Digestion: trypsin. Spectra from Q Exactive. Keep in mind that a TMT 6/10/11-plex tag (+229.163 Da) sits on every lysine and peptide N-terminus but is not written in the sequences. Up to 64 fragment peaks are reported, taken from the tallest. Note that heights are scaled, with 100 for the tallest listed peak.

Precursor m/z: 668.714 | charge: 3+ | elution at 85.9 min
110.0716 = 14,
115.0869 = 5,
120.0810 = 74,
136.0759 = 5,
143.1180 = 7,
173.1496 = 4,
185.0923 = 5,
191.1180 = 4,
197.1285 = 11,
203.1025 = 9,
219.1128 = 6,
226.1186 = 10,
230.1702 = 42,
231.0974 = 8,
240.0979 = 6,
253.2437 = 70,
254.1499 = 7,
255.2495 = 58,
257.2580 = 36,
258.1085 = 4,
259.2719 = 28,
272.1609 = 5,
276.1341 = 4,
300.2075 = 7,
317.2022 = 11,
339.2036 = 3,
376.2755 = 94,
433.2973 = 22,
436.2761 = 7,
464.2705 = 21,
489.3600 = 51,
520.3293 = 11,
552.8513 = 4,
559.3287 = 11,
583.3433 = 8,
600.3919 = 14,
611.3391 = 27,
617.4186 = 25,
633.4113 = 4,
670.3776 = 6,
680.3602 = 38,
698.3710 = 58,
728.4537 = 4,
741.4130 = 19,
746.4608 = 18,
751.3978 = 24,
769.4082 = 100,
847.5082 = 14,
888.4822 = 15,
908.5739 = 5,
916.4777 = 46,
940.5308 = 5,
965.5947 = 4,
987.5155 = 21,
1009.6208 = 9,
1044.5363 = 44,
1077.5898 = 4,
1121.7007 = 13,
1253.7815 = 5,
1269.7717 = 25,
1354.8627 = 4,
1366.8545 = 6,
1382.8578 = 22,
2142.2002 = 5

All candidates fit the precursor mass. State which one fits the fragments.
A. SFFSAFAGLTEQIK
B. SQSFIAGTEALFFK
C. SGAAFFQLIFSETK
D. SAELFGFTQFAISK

A
The matched b and y ions number 13 for A, 2 for B, 2 for C and 2 for D.

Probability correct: 0.99
Peaks accounted for: y1 +K at 376.28, y2 +I at 489.36, y3 +Q at 617.42, y4 +E at 746.46, y5 +T at 847.51, b1 +S at 317.20, b2 +F at 464.27, b3 +F at 611.34, b4 +S at 698.37, b5 +A at 769.41, b6 +F at 916.48, b7 +A at 987.52, b8 +G at 1044.54, y3-NH3 at 600.39, y4-H2O at 728.45, b4-H2O at 680.36, b5-H2O at 751.40, a2 at 436.28, a3 at 583.34, a4 at 670.38, a5 at 741.41, a6 at 888.48, int. AF-CO at 191.12, int. TE-CO at 203.10, int. AF at 219.11, int. TE at 231.10, int. EQ-H2O at 240.10, int. GLT-H2O at 254.15, int. EQ at 258.11, int. GLT at 272.16, int. FAG at 276.13, F immonium at 120.08, intact tag at 230.17
Probably mixed in: SKPHTIFLPQQTDADFILVVLSGK, charge 5, m/z 669.19; its peaks: y2 at 433.30, y3 at 520.33, y4 at 633.41, b4 at 908.57, b5 at 1009.62, b7 at 1269.77, b8 at 1382.86